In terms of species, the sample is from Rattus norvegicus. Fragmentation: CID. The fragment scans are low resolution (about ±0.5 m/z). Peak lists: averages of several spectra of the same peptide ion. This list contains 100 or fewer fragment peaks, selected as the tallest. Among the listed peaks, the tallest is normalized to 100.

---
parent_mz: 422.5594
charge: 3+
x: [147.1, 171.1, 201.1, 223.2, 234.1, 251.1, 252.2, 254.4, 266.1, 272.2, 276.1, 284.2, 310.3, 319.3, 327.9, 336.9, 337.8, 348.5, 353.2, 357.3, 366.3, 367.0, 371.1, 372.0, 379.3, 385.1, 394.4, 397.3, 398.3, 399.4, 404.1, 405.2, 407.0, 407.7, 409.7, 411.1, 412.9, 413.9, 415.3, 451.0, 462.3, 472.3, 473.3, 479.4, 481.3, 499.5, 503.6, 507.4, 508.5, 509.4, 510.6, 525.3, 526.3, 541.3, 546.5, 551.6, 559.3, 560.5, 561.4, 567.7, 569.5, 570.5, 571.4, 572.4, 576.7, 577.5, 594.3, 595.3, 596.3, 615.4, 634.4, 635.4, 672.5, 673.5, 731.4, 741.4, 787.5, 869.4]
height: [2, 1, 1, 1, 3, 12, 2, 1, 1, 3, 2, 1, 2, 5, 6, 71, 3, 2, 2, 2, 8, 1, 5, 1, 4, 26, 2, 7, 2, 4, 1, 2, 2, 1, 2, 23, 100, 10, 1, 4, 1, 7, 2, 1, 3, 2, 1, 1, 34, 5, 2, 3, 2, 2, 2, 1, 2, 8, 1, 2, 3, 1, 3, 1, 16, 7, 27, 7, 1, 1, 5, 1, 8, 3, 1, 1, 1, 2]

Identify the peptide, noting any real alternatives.
LHDLDFQIHK (prob. 99%)

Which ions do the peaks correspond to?
  336.9 y5++
  508.5 y8++
  594.3 b5+
  385.1 y9+++ or y6-H2O++
  576.7 y9++
  251.1 b2+
  366.3 b3+
  672.5 y5+
  560.5 b9++
  595.3 b5+ iso1
  397.3 y3+
  451.0 y7++
  673.5 y5+ iso1
  525.3 y4+
  398.3 y3+ iso1

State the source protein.
Lipopolysaccharide-binding protein (Lbp, Q63313), residues 458 to 467.

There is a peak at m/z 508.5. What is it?
The peak at m/z 508.5 comes from y8++, that is, the last 8 residues (DLDFQIHK), charge 2+.